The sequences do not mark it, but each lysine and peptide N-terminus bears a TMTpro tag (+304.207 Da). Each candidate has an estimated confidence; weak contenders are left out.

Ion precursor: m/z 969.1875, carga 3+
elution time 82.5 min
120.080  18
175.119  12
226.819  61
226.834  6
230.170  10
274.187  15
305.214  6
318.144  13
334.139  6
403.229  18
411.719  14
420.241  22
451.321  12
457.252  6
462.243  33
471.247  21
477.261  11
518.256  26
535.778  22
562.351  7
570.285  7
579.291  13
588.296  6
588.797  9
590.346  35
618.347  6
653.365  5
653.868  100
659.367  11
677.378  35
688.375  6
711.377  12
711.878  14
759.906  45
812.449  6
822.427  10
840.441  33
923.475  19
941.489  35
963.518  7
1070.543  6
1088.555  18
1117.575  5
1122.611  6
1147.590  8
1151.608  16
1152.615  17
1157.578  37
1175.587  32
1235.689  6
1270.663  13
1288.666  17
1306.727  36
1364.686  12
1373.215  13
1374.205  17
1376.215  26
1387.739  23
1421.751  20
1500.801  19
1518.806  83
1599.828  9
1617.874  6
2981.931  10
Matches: {"DGISYTFSIVPN(+0.98)ALGKDDEVR": "99%"}
PTMs: deamidation on N12
Backbone bonds with an ion: 18 of 20
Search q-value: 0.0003
Neutral mass: 2904.541 Da
Order taken from the database: G15-D17
Annotation:
  120.080 imm(F)
  175.119 y1
  274.187 y2
  305.214 cleaved tag
  403.229 y3
  420.241 b1
  477.261 b2
  518.256 y4
  562.351 a3
  590.346 b3
  618.347 y8 2+
  653.868 y9 2+
  659.367 b4-H2O
  677.378 b4
  711.377 y10 2+
  711.878 y10 2+ 13C
  759.906 y11 2+
  812.449 a5
  822.427 b5-H2O
  840.441 b5
  923.475 b6-H2O
  941.489 b6
  1070.543 b7-H2O
  1088.555 b7
  1122.611 y7
  1147.590 a8
  1157.578 b8-H2O
  1175.587 b8
  1235.689 y8
  1270.663 b9-H2O
  1288.666 b9
  1306.727 y9
  1387.739 b10
  1421.751 y10
  1500.801 y11-H2O
  1518.806 y11
  1599.828 b12
  1617.874 y12

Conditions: Digestion enzyme: trypsin. What were the spectra measured on? Orbitrap Fusion Lumos.